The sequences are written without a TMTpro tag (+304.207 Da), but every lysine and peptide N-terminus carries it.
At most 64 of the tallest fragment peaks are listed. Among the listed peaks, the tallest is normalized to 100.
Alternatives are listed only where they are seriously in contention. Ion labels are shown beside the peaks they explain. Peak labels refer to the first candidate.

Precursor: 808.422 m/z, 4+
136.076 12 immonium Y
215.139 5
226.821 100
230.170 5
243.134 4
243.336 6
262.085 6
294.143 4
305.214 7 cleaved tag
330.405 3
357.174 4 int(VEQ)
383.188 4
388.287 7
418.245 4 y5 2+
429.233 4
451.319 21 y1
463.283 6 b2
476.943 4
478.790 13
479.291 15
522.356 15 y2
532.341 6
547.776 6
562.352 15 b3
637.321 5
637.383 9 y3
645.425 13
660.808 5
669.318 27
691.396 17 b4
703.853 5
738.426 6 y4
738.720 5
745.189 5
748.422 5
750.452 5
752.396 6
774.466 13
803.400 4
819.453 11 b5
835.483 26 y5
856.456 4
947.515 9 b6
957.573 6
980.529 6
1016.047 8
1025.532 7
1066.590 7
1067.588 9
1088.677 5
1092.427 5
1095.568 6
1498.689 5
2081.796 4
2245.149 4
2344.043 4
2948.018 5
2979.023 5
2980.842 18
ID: SAVEQQM[Oxidation]NELLAEYLLENPTDAK
Reliability: 90%
PTMs: oxidation on M7; Formula: C128[13C]14H230N30[15N]4O48S; Calculated mass: 3229.6674 Da; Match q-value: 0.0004; Precursor neutral mass: 3229.659 Da
Probably mixed in: AVGIEVTLLAQESDKPLPEEAALAR, 4+, precursor 807.96. Ions: b3 532.341, b4 645.425, b5 774.466, y8 856.456, y10 1066.590

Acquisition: The digestion used trypsin. Analysis was carried out on Orbitrap Fusion Lumos.